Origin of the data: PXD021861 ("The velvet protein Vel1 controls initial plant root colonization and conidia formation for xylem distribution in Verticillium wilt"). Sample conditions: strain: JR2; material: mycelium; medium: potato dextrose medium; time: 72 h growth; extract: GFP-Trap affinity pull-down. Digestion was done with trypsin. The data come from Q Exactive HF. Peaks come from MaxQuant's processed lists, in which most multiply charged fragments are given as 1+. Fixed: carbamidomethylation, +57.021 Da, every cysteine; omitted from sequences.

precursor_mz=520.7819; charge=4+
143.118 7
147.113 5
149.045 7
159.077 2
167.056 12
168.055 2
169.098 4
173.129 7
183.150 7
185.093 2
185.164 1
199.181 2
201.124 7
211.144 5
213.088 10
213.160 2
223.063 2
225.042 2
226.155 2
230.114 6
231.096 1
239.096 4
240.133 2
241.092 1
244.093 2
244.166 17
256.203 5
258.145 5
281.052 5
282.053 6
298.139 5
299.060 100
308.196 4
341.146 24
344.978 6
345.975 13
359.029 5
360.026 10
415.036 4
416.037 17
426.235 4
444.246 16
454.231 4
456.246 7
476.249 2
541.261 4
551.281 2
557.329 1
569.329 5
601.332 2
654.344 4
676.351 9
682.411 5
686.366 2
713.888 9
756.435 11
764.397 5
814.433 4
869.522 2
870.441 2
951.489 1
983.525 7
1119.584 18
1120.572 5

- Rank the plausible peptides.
  - VTPDQLPPLPAHQELPAEK, probability 99%

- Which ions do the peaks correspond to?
  147.113 is y1, 173.129 is a2, 201.124 is b2, 258.145 is y2-H2O, 426.235 is y4-H2O, 444.246 is y4, 476.249 is y8^2, 541.261 is b5, 557.329 is y5, 654.344 is b6, 686.366 is y6, 713.888 is y13^2, 814.433 is y7, 951.489 is y8, 1119.584 is y10

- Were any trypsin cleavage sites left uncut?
  None present.

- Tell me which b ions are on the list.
  b2, b5 and b6.

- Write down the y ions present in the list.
  y1, y4, y5, y6, y7, y8, y10 and y13.

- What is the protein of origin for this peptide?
  Inorganic pyrophosphatase (BJF96_g1998, A0A2J8CCJ2), residues 256 to 274.